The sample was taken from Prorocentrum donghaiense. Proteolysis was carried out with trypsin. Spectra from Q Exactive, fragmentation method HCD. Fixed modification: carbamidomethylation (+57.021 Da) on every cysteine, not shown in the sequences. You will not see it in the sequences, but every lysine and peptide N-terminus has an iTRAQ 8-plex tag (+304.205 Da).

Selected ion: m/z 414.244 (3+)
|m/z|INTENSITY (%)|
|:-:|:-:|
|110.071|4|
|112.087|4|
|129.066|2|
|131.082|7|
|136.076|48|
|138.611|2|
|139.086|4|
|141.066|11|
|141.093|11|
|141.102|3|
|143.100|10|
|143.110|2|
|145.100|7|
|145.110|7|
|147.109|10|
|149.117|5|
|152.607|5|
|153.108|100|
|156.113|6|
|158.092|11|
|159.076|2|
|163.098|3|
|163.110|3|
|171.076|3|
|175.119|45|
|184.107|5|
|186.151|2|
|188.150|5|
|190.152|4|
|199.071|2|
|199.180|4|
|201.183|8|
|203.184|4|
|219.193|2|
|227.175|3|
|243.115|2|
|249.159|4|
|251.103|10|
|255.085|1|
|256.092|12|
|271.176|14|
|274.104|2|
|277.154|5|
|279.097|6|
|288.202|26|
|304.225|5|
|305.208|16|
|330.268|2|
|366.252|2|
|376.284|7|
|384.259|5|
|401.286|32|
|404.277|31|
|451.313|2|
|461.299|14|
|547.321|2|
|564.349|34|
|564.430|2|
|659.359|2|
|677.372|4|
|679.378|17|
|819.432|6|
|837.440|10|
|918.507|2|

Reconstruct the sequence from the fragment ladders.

The precursor at m/z 414.244 with charge 3+ has a neutral mass of 1239.710 Da.

Take water plus a proton (19.018) as the start and read the y series from the C-terminus:
y1 175.119: +156.101 = R
y2 288.202: +113.083 = L/I
y3 401.286: +113.084 = L/I
y4 564.349: +163.063 = Y
y5 679.378: +115.029 = D
y7 837.440: +158.062 = a gap, perhaps A + S, or G + T
From the final y ion to the whole peptide (MH+): 403.28 = V with the terminal +304.21

From a start of one proton (1.007), the b ions read from the N-terminal end:
b1 404.277: +403.270 = V with the terminal +304.21
b2 461.299: +57.022 = G
b4 677.372: +216.073 = a gap, perhaps D + T, or E + S

b 461.299 plus y 679.378 differs from the neutral mass plus two protons by 101.05 = T

VGTDYLLR is the matched peptide, and its calculated mass is 1239.713 Da. Note that the steps do not separate L from I.

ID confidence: firm
Peak identities: 175.119 (y1), 288.202 (y2), 401.286 (y3), 564.349 (y4), 679.378 (y5), 837.440 (y7), 404.277 (b1), 461.299 (b2), 677.372 (b4), 158.092 (y1-NH3), 271.176 (y2-NH3), 384.259 (y3-NH3), 547.321 (y4-NH3), 819.432 (y7-H2O), 659.359 (b4-H2O), 376.284 (a1), 131.082 (internal-GT-CO), 141.066 (internal-GT-H2O), 159.076 (internal-GT), 199.180 (internal-LL-CO), 227.175 (internal-LL), 249.159 (internal-YL-CO), 251.103 (internal-DY-CO), 256.092 (internal-GTD-H2O), 274.104 (internal-GTD), 277.154 (internal-YL), 279.097 (internal-DY), 112.087 (imm(R-NH3)), 136.076 (imm(Y))